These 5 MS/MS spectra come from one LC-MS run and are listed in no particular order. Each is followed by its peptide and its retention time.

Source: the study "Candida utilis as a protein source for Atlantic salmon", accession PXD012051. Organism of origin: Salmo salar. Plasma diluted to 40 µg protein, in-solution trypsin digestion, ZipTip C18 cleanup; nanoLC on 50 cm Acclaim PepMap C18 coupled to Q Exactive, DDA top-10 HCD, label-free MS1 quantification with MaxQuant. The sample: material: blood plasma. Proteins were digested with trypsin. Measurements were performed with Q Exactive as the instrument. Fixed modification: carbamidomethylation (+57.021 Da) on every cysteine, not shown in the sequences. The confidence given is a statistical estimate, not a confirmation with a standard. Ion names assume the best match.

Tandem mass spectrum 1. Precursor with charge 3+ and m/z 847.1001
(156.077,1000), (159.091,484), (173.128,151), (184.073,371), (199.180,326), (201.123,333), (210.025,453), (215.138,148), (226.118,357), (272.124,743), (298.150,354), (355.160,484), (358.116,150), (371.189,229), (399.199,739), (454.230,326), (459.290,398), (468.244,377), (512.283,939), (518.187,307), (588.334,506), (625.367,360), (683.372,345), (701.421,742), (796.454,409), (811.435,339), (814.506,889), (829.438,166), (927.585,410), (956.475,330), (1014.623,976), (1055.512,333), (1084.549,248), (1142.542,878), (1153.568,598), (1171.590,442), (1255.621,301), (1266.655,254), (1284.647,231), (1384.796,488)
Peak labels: y(1) = 156.077, Imm-W = 159.091, internal SL-CO = 173.128, internal SL = 201.123, internal LT = 215.138, internal PQ = 226.118, y(3) = 298.150, internal PQE = 355.160, internal QEL = 371.189, y(4) = 399.199, internal PQEL = 468.244, y(5) = 512.283, internal SDEW = 518.187, y(6) = 625.367, b(6) = 683.372, b(7) = 796.454, y(7) = 811.435, b(8) = 956.475, y(9) = 1055.512, b(10) = 1084.549, y(10) = 1142.542, b(11)-H2O = 1153.568, b(11) = 1171.590, y(11) = 1255.621, b(12)-H2O = 1266.655, b(12) = 1284.647
Hits:
1. KSPQELLCGASLISDEWILTAAH, 99%
Retention time: 124.6 min

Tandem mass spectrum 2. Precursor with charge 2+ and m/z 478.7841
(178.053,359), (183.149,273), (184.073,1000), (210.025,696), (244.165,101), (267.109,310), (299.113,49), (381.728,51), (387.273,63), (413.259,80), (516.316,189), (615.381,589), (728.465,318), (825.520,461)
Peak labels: y(3) = 387.273, y(7)++ = 413.259, y(4) = 516.316, y(5) = 615.381, y(6) = 728.465, y(7) = 825.520
Hits:
1. MPIVEIVR, 99%
Retention time: 138.7 min

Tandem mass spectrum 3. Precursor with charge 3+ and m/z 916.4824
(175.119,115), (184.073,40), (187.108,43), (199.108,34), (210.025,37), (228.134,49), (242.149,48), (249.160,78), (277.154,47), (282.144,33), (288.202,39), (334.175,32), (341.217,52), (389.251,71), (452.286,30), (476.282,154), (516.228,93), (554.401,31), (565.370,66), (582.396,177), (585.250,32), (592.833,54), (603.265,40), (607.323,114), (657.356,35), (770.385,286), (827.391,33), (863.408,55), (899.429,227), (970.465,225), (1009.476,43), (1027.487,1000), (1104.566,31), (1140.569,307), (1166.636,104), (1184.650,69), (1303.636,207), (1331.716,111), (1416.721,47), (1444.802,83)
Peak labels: y(1) = 175.119, internal PT = 199.108, internal VQ = 228.134, internal QL = 242.149, internal LY-CO = 249.160, internal LY = 277.154, y(2) = 288.202, internal YLG = 334.175, internal LVQ = 341.217, y(3) = 389.251, b(4)-NH3 = 452.286, y(4) = 476.282, internal PTTTD = 516.228, a(5) = 554.401, b(5)-NH3 = 565.370, b(5) = 582.396, b(11)++ = 592.833, internal PTTTDS = 603.265, y(5) = 607.323, b(12)-H2O++ = 657.356, y(6) = 770.385, y(7) = 899.429, y(8) = 970.465, y(9)-H2O = 1009.476, y(9) = 1027.487, y(10) = 1140.569, b(11)-H2O = 1166.636, b(11) = 1184.650, y(11) = 1303.636, b(12) = 1331.716, y(12) = 1416.721, b(13) = 1444.802
Hits:
1. KLVQLPTTTDSFLYLGAEYMSTIR, 99%
Retention time: 131.6 min

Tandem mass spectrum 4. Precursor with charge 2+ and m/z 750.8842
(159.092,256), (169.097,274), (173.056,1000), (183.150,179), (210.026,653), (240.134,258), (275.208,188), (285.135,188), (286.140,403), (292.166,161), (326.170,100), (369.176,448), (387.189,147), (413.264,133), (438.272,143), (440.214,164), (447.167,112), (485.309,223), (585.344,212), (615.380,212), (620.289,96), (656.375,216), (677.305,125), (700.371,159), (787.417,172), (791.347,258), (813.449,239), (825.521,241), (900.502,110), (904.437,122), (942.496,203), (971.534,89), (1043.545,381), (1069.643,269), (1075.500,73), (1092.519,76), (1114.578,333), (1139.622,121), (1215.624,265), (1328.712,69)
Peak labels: b(1) = 173.056, y(2) = 275.208, b(2) = 286.140, internal YK = 292.166, b(3)-H2O = 369.176, b(3) = 387.189, y(3) = 438.272, b(4)-H2O = 440.214, y(4) = 585.344, y(5) = 700.371, y(6) = 813.449, y(7) = 942.496, y(8) = 1043.545, y(9) = 1114.578, y(10) = 1215.624, y(11) = 1328.712
Hits:
1. (+43.01)-ELTATELDFYKK, 90%
Retention time: 90.1 min

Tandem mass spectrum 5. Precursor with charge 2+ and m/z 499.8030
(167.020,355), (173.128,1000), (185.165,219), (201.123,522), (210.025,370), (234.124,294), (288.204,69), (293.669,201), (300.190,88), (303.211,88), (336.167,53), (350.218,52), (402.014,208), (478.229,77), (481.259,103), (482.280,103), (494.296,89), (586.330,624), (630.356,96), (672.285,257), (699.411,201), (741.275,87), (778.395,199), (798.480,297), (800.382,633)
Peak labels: a(2) = 173.128, b(2) = 201.123, y(5)++ = 293.669, b(3) = 300.190, y(2) = 303.211, y(5) = 586.330, y(6) = 699.411, y(7) = 798.480
Hits:
1. TVVLPGEKR, 98%
Retention time: 51.1 min